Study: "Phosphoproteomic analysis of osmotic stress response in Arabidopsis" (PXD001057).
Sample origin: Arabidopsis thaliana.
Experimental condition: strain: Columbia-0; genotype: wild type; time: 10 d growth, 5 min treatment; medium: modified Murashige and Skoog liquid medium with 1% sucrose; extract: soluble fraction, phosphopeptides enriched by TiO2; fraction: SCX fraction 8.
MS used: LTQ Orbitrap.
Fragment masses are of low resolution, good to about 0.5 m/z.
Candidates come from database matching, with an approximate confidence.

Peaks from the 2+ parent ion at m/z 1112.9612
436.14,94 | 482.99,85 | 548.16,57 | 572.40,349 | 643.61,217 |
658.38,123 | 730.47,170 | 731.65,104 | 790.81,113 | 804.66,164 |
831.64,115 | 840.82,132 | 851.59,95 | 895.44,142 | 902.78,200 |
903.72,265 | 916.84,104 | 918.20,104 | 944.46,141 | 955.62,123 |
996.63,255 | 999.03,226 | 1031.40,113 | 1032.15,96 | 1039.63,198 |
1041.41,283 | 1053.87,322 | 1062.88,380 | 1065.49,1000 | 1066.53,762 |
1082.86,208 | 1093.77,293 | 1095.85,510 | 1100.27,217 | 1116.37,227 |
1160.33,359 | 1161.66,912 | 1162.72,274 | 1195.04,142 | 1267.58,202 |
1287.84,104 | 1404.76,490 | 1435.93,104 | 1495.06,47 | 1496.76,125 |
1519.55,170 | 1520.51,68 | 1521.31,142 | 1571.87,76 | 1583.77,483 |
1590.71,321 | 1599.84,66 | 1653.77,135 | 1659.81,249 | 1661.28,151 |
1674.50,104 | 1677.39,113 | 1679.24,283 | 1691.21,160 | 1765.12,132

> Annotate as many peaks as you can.
548.16 (y5) | 1065.49 (y10) | 1653.77 (y16) | 572.40 (b6) | 643.61 (b7) | 730.47 (b8) | 831.64 (b9) | 1031.40 (b11) | 1160.33 (b12) | 1404.76 (b14) | 1519.55 (b15) | 1590.71 (b16) | 1039.63 (b21 2+) | 1659.81 (b17-H2O) | 731.65 (b8 iso1) | 1066.53 (y10 iso1) | 1520.51 (b15 iso1)

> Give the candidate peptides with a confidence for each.
AGEKGEASTEAEPM[Oxidation]DASSNAQE
Confidence: near certain, 99%